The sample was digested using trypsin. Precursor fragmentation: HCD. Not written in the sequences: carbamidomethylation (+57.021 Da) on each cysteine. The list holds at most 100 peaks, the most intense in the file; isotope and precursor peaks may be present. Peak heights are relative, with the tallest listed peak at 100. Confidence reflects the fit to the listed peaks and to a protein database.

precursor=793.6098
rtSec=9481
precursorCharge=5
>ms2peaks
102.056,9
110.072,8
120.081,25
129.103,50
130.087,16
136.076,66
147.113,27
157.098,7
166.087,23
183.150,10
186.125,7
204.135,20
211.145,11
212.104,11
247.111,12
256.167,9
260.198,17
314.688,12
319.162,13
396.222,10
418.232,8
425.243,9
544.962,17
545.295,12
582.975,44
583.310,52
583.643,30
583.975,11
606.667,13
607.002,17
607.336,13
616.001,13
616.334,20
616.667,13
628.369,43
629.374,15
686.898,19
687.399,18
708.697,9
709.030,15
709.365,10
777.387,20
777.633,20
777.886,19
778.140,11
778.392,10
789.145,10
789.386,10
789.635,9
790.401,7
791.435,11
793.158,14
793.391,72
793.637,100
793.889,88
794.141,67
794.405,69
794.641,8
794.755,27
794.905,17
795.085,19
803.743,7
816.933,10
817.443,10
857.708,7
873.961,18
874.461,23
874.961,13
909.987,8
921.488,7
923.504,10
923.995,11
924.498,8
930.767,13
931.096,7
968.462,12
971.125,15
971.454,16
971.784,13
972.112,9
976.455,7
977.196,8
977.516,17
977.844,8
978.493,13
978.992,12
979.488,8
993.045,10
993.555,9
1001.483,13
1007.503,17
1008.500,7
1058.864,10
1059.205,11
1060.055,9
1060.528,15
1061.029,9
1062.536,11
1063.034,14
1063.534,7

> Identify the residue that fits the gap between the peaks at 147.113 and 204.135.
Measured gap 57.022 versus residue mass 57.021: a match to glycine (G).

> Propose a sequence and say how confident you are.
1. APLALERGLRGTHMENVYDFYKPNLASEYPIVDGK - high

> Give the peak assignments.
136.08: imm(Y), 583.31: b(16)^3 13C, 129.10: y(1)-H2O, 582.98: b(16)^3, 628.37: y(6), 583.64: b(16)^3 13C2, 147.11: y(1), 120.08: imm(F), 874.46: b(16)^2 13C, 204.14: y(2), 616.33: b(17)^3 13C, 686.90: b(13)^2, 687.40: b(13)^2 13C, 873.96: b(16)^2, 544.96: b(15)^3, 1007.50: y(9), 130.09: y(1)-NH3, 709.03: b(19)^3 13C, 629.37: y(6) 13C, 1060.53: y(10)-H2O, 1063.03: b(19)^2 13C, 616.00: b(17)^3, 319.16: y(3), 978.49: y(17)^2, 616.67: b(17)^3 13C2, 874.96: b(16)^2 13C2, 314.69: y(6)^2, 545.30: b(15)^3 13C, 978.99: y(17)^2 13C, 791.44: y(7), 1062.54: b(19)^2, 211.15: int(PL), 583.98: b(16)^3 13C3, 212.10: int(PN), 923.50: b(17)^2, 183.15: int(PL-CO), 709.37: b(19)^3 13C2, 816.93: b(15)^2, 396.22: y(7)^2, 425.24: int(PIVD), 708.70: b(19)^3, 102.06: imm(E), 418.23: y(4), 110.07: imm(H), 979.49: y(17)^2 13C2, 186.13: y(2)-H2O, 1008.50: y(9) 13C, 1063.53: b(19)^2 13C2

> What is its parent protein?
Hydroxymethylglutaryl-CoA synthase, mitochondrial (HMGCS2, P54868), residues 222 to 256.

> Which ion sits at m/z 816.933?
For m/z 816.933, the assignment is b(15)^2: the first 15 residues (APLALERGLRGTHME), charge 2+.

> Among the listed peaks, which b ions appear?
b13, b15, b16, b17 and b19.

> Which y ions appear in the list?
y1, y2, y3, y4, y6, y7, y9 and y17.